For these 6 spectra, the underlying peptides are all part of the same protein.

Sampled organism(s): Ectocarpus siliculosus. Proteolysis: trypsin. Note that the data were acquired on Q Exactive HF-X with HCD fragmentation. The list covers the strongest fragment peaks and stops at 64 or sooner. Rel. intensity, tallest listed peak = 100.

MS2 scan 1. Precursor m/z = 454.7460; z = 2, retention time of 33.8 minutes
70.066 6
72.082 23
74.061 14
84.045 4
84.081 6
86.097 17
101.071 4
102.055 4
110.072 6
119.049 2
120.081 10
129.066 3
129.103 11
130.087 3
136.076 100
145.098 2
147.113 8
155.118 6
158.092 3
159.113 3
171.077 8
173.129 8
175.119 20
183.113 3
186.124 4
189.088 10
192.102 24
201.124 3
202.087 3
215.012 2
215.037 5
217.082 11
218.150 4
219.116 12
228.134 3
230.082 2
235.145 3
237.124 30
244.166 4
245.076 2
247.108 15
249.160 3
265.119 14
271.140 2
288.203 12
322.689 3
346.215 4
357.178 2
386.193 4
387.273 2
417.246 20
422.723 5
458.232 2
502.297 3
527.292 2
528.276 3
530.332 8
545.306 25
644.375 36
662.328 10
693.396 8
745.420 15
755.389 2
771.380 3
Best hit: YTVQEIR, 0.99
Assignments:
| m/z | ion |
|---|---|
| 175.119 | y1 |
| 288.203 | y2 |
| 417.246 | y3 |
| 545.306 | y4 |
| 644.375 | y5 |
| 322.689 | y5++ |
| 745.420 | y6 |
| 265.119 | b2 |
| 158.092 | y1-NH3 |
| 527.292 | y4-H2O |
| 528.276 | y4-NH3 |
| 247.108 | b2-H2O |
| 237.124 | a2 |
| 173.129 | int(TV-CO) |
| 183.113 | int(TV-H2O) |
| 201.124 | int(TV) |
| 228.134 | int(VQ) |
| 357.178 | int(VQE) |
| 72.082 | immonium V |
| 74.061 | immonium T |
| 84.045 | immonium E-H2O |
| 86.097 | immonium L/I |
| 101.071 | immonium Q |
| 102.055 | immonium E |
| 136.076 | immonium Y |

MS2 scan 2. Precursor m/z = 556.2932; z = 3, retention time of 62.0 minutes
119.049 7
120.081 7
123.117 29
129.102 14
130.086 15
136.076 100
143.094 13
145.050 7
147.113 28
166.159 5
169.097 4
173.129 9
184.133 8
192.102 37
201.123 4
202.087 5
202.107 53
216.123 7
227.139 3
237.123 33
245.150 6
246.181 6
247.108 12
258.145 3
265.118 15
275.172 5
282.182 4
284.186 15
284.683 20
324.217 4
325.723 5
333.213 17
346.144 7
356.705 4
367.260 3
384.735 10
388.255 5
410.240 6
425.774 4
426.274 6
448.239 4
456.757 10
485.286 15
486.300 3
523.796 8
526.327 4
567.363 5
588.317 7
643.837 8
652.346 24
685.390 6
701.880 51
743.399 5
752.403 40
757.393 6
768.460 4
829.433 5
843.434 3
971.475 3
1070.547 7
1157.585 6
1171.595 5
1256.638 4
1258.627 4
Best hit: YTVQEIRDTLDSVK, 0.99
Assignments:
| m/z | ion |
|---|---|
| 147.113 | y1 |
| 246.181 | y2 |
| 333.213 | y3 |
| 448.239 | y4 |
| 523.796 | y9++ |
| 588.317 | y10++ |
| 652.346 | y11++ |
| 701.880 | y12++ |
| 752.403 | y13++ |
| 265.118 | b2 |
| 129.102 | y1-H2O |
| 130.086 | y1-NH3 |
| 643.837 | y11-NH3++ |
| 743.399 | y13-H2O++ |
| 247.108 | b2-H2O |
| 237.123 | a2 |
| 173.129 | int(TV-CO) |
| 201.123 | int(TV) |
| 136.076 | immonium Y |

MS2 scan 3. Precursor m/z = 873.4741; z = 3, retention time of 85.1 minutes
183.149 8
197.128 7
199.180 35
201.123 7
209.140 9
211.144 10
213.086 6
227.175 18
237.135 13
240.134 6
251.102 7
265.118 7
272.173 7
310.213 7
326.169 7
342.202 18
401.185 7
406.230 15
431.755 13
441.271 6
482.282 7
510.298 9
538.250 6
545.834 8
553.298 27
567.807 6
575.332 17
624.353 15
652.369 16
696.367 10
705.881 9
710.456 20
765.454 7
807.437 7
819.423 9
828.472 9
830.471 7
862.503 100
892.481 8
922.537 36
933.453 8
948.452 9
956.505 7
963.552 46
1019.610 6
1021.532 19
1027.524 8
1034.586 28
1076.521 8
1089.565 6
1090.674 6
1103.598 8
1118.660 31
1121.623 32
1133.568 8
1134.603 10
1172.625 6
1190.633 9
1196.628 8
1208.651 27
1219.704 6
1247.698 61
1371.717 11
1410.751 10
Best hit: LLDVLRPDPVEYSSATPLVFSTAK, 0.99
Assignments:
| m/z | ion |
|---|---|
| 406.230 | y4 |
| 553.298 | y5 |
| 652.369 | y6 |
| 765.454 | y7 |
| 862.503 | y8 |
| 431.755 | y8++ |
| 963.552 | y9 |
| 482.282 | y9++ |
| 1034.586 | y10 |
| 1121.623 | y11 |
| 1208.651 | y12 |
| 1371.717 | y13 |
| 1089.565 | y20++ |
| 1196.628 | y22++ |
| 227.175 | b2 |
| 342.202 | b3 |
| 441.271 | b4 |
| 710.456 | b6 |
| 922.537 | b8 |
| 510.298 | b9++ |
| 1118.660 | b10 |
| 1247.698 | b11 |
| 624.353 | b11++ |
| 1410.751 | b12 |
| 705.881 | b12++ |
| 201.123 | y2-NH3 |
| 1103.598 | y11-H2O |
| 1190.633 | y12-H2O |
| 819.423 | b15-H2O++ |
| 199.180 | a2 |
| 1219.704 | a11 |
| 183.149 | int(PL-CO) |
| 197.128 | int(PV) |
| 211.144 | int(PL) |
| 213.086 | int(PD) |
| 251.102 | int(YS) |
| 310.213 | int(PLV) |
| 326.169 | int(PVE) |
| 538.250 | int(PDPVE) |

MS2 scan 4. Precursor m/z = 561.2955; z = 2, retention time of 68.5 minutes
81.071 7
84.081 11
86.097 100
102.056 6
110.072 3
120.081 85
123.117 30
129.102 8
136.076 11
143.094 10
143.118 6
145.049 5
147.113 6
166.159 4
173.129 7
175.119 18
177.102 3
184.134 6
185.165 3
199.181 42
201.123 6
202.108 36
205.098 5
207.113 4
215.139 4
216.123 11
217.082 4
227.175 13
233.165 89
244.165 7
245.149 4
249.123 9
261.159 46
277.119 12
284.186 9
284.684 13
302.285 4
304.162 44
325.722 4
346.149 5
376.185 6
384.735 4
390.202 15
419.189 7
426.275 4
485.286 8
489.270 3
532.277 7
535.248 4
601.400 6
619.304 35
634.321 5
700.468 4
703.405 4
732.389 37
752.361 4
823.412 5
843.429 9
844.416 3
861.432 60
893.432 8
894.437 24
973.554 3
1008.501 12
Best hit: LFELSLDER, 0.99
Assignments:
| m/z | ion |
|---|---|
| 175.119 | y1 |
| 304.162 | y2 |
| 419.189 | y3 |
| 532.277 | y4 |
| 619.304 | y5 |
| 732.389 | y6 |
| 861.432 | y7 |
| 1008.501 | y8 |
| 261.159 | b2 |
| 390.202 | b3 |
| 703.405 | b6 |
| 843.429 | y7-H2O |
| 233.165 | a2 |
| 173.129 | int(LS-CO) |
| 201.123 | int(LS) |
| 249.123 | int(FE-CO) |
| 277.119 | int(FE) |
| 86.097 | immonium L/I |
| 102.056 | immonium E |
| 120.081 | immonium F |

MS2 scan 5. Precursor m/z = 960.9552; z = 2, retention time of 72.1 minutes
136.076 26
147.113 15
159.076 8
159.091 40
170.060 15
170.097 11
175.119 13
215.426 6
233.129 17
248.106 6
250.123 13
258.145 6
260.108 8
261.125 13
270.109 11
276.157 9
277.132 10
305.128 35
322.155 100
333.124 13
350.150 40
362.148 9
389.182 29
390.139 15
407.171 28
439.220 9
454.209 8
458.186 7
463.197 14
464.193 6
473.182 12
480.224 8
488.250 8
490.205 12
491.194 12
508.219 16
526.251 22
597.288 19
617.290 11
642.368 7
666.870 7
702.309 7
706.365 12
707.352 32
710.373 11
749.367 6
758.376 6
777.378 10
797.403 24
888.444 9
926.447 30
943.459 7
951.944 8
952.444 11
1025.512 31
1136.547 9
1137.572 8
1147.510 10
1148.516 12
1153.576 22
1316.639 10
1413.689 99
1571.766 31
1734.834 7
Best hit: WYGTPYQVESLASYEK, 0.99
Assignments:
| m/z | ion |
|---|---|
| 147.113 | y1 |
| 276.157 | y2 |
| 439.220 | y3 |
| 526.251 | y4 |
| 597.288 | y5 |
| 710.373 | y6 |
| 797.403 | y7 |
| 926.447 | y8 |
| 1025.512 | y9 |
| 1153.576 | y10 |
| 1316.639 | y11 |
| 1413.689 | y12 |
| 707.352 | y12++ |
| 1571.766 | y14 |
| 1734.834 | y15 |
| 350.150 | b2 |
| 407.171 | b3 |
| 508.219 | b4 |
| 258.145 | y2-H2O |
| 1136.547 | y10-NH3 |
| 749.367 | y13-NH3++ |
| 777.378 | y14-H2O++ |
| 490.205 | b4-H2O |
| 322.155 | a2 |
| 480.224 | a4 |
| 951.944 | parent-H2O++ |
| 952.444 | parent-NH3++ |
| 159.076 | int(GT) |
| 233.129 | int(PY-CO) |
| 261.125 | int(PY) |
| 389.182 | int(PYQ) |
| 488.250 | int(PYQV) |
| 617.290 | int(PYQVE) |
| 136.076 | immonium Y |
| 159.091 | immonium W |

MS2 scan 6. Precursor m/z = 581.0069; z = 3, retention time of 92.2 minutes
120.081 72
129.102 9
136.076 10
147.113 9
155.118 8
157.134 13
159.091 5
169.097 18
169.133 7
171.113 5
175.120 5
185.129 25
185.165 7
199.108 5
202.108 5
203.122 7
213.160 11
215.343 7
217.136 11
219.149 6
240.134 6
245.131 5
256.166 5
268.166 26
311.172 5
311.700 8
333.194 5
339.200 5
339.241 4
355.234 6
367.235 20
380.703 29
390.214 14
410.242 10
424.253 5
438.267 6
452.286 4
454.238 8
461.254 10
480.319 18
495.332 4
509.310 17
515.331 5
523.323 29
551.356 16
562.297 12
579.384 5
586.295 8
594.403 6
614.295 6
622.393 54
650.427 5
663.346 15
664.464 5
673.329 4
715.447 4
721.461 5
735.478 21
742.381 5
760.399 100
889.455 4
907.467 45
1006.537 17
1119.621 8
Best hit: IAAPAVVLVFPTTAGWK, 0.99
Assignments:
| m/z | ion |
|---|---|
| 147.113 | y1 |
| 333.194 | y2 |
| 390.214 | y3 |
| 461.254 | y4 |
| 562.297 | y5 |
| 663.346 | y6 |
| 760.399 | y7 |
| 380.703 | y7++ |
| 907.467 | y8 |
| 454.238 | y8++ |
| 1006.537 | y9 |
| 1119.621 | y10 |
| 185.129 | b2 |
| 256.166 | b3 |
| 424.253 | b5 |
| 523.323 | b6 |
| 622.393 | b7 |
| 735.478 | b8 |
| 129.102 | y1-H2O |
| 889.455 | y8-H2O |
| 157.134 | a2 |
| 495.332 | a6 |
| 169.097 | int(AP) |
| 171.113 | int(AV) |
| 185.165 | int(VL-CO) |
| 199.108 | int(PT) |
| 213.160 | int(VL) |
| 217.136 | int(FP-CO) |
| 240.134 | int(AAP) |
| 245.131 | int(FP) |
| 268.166 | int(PAV) |
| 311.172 | int(AAPA) |
| 367.235 | int(PAVV) |
| 480.319 | int(PAVVL) |
| 579.384 | int(PAVVLV) |
| 614.295 | int(PTTAGW) |
| 120.081 | immonium F |
| 159.091 | immonium W |

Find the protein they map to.
Insulysin isoform 1 (Esi_1103_0001, D7FHU5).

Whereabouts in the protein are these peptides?
LLDVLRPDPVEYSSATPLVFSTAK (31-54), WYGTPYQVESLASYEK (66-81), IAAPAVVLVFPTTAGWK (121-137), LFELSLDER (174-182), YTVQEIR (275-281), YTVQEIRDTLDSVK (275-288).

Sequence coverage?
80/320 residues (25%).